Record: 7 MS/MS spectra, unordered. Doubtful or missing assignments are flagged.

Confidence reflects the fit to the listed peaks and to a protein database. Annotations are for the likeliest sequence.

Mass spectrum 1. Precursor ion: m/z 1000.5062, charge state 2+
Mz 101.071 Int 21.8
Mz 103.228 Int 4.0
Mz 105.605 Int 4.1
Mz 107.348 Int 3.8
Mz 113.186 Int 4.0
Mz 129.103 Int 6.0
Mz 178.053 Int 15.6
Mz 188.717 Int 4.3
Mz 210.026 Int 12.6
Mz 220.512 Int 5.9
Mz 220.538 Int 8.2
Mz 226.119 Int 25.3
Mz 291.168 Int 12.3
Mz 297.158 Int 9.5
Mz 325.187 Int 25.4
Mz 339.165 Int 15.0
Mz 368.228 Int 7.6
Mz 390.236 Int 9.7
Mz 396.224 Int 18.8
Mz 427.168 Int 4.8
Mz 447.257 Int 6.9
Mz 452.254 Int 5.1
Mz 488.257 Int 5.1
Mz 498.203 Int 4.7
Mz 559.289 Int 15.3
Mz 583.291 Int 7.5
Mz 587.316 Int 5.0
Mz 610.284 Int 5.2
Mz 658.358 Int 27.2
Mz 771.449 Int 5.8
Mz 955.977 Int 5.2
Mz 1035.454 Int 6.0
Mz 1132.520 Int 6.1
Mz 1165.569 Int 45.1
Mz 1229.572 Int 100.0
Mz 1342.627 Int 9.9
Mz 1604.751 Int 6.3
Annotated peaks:
- 101.071: Imm-Q
- 129.103: y(1)-H2O
- 297.158: b(3)
- 325.187: internal PQV
- 368.228: a(4)
- 396.224: b(4)
- 559.289: b(5)
- 587.316: internal PQVYV
- 658.358: b(6)
- 771.449: b(7)
- 955.977: y(16)-H2O 2+
- 1035.454: y(8)
- 1132.520: y(9)
- 1165.569: y(10)-CH4SO
- 1229.572: y(10)
Proposed peptide: APQVYVLPPPEEEM[Oxidation]TK[Formyl]K (very low) or APQVYVLPPPEEEM[Oxidation]T[Formyl]KK (very low)
Positional isomers that this scan does not fully resolve.

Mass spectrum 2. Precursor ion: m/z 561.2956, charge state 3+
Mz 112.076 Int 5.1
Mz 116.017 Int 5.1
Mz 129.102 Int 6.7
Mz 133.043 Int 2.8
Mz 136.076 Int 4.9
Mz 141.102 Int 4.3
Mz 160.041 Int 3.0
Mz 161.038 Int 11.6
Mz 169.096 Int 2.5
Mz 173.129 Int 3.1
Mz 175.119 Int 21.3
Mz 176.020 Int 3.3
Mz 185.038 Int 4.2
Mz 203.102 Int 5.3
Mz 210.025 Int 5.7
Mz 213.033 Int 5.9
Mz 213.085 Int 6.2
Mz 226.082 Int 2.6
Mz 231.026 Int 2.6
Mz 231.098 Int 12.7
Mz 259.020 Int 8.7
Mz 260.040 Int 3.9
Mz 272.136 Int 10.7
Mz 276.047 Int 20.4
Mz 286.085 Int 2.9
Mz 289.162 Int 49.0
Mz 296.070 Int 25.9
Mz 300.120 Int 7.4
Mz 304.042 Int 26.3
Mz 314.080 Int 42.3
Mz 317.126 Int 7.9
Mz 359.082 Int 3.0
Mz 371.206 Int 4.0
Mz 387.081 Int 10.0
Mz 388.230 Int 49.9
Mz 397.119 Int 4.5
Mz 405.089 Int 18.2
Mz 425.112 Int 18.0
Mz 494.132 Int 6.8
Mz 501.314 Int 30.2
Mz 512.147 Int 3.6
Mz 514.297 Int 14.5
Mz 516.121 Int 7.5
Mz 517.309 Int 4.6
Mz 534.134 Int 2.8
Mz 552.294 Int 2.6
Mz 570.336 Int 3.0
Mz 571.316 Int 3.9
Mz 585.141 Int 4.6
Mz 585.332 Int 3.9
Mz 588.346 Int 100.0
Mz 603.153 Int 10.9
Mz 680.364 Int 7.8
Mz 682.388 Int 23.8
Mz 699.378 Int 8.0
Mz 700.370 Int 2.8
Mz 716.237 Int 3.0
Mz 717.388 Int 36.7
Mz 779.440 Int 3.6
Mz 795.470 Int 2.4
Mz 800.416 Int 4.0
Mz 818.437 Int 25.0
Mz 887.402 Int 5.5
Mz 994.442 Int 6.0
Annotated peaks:
- 133.043: a(1)
- 175.119: y(1)
- 317.126: b(2)
- 514.297: y(4)
- 585.332: y(5)
- 682.388: y(6)
- 795.470: y(7)
- 887.402: b(7)
Proposed peptide: C[Carbamidomethyl]K[Formyl]VNNKDLPAPIER (low)

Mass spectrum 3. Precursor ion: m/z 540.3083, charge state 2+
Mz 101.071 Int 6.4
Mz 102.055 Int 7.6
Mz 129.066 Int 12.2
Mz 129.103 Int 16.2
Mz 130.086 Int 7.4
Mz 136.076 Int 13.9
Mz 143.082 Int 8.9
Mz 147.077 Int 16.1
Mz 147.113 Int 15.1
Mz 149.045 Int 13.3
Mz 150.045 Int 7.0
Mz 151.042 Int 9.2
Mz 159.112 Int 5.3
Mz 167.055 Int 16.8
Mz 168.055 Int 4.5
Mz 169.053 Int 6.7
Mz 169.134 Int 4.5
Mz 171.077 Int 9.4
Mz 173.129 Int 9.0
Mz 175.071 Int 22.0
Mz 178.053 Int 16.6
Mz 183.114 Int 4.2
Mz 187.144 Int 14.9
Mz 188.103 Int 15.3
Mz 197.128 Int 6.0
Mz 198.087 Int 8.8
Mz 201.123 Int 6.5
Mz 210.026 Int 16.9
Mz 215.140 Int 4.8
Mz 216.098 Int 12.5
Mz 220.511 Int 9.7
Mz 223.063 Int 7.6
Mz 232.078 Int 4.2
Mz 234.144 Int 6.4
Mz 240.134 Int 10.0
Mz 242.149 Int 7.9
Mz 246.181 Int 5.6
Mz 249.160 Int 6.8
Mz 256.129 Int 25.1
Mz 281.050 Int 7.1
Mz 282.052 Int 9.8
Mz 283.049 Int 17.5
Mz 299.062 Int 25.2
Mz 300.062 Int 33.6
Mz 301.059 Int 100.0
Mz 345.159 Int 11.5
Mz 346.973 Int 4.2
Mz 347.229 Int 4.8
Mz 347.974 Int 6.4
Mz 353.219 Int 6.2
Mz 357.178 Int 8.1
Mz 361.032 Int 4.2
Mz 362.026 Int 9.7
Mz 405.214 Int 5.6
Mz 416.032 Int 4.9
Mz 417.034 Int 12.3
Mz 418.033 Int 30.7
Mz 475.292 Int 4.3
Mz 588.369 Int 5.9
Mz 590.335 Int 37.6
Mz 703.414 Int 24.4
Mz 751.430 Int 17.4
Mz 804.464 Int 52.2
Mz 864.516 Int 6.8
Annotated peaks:
- 101.071: Imm-Q
- 129.103: y(1)-H2O
- 130.086: y(1)-NH3
- 136.076: Imm-Y
- 147.113: y(1)
- 188.103: a(2)
- 198.087: b(2)-H2O
- 216.098: b(2)
- 234.144: y(2)
- 347.229: y(3)
- 475.292: y(4)
- 588.369: y(5)
- 751.430: y(6)
- 864.516: y(7)
Proposed peptide: TNIYLQLSK (high)
Modified residues: none | Intensity explained: 17% | Residues the ladder does not order: T1-N2

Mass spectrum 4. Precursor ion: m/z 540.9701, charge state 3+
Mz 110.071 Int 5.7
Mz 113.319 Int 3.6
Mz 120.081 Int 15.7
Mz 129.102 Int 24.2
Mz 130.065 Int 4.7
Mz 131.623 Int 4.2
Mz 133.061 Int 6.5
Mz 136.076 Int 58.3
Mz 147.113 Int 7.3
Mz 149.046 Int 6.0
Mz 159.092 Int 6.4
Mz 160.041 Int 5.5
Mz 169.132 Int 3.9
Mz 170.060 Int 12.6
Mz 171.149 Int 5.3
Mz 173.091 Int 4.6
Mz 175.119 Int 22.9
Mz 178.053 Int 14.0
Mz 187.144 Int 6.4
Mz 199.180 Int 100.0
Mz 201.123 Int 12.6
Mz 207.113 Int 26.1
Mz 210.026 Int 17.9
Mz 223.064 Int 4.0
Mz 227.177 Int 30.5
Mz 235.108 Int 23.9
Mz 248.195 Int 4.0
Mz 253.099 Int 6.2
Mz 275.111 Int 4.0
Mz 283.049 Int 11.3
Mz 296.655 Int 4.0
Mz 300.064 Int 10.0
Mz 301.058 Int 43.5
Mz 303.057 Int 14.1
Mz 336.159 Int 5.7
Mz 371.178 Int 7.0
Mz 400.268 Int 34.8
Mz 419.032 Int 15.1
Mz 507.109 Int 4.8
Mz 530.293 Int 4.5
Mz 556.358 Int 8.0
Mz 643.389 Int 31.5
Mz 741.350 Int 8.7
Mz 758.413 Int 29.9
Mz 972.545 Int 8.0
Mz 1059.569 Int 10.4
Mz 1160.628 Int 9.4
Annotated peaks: no ion series assigned
Proposed peptide: unassigned

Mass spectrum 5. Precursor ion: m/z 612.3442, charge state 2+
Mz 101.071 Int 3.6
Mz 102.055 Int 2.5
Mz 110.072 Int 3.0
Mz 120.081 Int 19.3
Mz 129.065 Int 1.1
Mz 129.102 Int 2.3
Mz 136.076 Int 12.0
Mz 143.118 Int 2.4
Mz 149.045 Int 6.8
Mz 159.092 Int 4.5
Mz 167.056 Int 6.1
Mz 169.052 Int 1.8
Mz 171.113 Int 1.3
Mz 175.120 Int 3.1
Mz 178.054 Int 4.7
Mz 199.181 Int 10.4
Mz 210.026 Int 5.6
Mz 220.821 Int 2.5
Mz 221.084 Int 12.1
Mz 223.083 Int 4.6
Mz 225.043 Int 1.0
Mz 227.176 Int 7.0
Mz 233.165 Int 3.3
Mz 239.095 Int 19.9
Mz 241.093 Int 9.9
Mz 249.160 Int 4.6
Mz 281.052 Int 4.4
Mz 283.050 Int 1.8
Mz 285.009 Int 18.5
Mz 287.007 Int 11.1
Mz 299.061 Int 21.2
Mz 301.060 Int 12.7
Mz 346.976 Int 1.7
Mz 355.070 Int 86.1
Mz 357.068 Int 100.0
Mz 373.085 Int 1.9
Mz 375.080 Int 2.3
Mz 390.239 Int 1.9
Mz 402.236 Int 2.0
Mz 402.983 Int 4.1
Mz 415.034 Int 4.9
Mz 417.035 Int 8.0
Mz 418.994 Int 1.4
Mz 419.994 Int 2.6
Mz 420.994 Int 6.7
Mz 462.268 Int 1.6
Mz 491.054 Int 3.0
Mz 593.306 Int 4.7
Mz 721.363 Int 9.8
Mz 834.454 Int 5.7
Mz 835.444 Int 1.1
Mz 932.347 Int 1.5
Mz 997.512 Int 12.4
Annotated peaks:
- 101.071: Imm-Q
- 136.076: Imm-Y
- 175.120: y(1)
- 199.181: a(2)
- 227.176: b(2)
- 390.239: b(3)
- 462.268: y(4)
- 593.306: y(5)
- 721.363: y(6)
- 834.454: y(7)
- 997.512: y(8)
Proposed peptide: ILYLQMSSLR (high)
Modified residues: none | Intensity explained: 15% | Residues the ladder does not order: S7-L9

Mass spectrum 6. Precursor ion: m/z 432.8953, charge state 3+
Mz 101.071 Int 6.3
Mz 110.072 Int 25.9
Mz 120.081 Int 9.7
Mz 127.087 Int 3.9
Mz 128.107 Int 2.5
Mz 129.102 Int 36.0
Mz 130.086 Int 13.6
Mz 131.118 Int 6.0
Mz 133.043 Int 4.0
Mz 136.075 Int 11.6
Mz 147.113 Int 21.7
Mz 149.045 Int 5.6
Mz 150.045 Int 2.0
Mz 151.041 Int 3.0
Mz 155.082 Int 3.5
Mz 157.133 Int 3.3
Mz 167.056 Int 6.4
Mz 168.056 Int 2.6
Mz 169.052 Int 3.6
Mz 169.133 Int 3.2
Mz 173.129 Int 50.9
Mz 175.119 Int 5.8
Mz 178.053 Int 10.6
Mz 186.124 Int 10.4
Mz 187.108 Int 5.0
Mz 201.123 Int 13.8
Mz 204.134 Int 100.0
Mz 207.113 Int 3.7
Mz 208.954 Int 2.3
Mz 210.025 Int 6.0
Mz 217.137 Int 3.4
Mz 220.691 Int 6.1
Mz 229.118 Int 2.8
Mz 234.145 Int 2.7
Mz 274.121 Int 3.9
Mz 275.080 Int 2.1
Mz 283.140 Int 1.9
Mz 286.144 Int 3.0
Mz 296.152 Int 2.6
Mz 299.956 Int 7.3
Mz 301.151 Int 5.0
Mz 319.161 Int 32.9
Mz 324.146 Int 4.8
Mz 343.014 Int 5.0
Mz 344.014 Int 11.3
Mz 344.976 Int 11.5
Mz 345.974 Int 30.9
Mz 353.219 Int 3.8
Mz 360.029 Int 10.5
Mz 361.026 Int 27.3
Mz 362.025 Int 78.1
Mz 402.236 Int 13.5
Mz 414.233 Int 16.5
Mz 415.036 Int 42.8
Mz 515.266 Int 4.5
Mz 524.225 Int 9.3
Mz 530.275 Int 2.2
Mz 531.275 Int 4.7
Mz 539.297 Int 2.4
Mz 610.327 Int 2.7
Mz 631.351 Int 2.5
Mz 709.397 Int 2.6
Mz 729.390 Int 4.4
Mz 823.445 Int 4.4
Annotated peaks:
- 110.072: Imm-H
- 129.102: y(1)-H2O
- 130.086: y(1)-NH3
- 133.043: Imm-C(cam)
- 147.113: y(1)
- 173.129: a(2)
- 201.123: b(2)
- 234.145: y(2)
- 402.236: y(4)
- 539.297: y(5)
- 610.327: y(6)
- 709.397: y(7)
- 823.445: y(8)
Proposed peptide: TVIC[Carbamidomethyl]NVAHPASK (very high)
Modified residues: carbamidomethylation on C4 | Intensity explained: 26% | Residues the ladder does not order: T1-V2, I3-C4, P9-A10

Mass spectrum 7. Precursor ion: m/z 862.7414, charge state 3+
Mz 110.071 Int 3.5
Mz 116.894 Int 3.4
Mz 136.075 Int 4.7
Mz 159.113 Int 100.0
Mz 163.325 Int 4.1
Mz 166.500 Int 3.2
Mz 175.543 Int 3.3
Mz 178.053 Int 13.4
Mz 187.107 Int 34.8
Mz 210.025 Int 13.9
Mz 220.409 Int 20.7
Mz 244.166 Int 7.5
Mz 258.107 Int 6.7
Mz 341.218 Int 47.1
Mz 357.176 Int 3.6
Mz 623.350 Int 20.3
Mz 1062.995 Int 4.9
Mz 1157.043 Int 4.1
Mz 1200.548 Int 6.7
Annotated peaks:
- 110.071: Imm-H
- 136.075: Imm-Y
- 159.113: a(2)
- 187.107: b(2)
- 244.166: y(2)
- 341.218: y(3)
- 357.176: b(4)-H2O
- 623.350: y(6)
- 1062.995: y(17) 2+
- 1157.043: y(19) 2+
- 1200.548: y(20) 2+
Proposed peptide: SVSTSGYSYM[Oxidation]HWYQQK[Methyl]PGQPPK (very low) or SVSTSGYSYMHW[Oxidation]YQQK[Methyl]PGQPPK (very low)
Positional isomers that this scan does not fully resolve.

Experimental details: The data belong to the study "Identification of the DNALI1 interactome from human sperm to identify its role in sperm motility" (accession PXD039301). Taxonomy: Homo sapiens. The protease here was trypsin. Acquisition instrument: Orbitrap Fusion. Where isotope peaks gave a fragment's charge, it was converted to its singly charged m/z.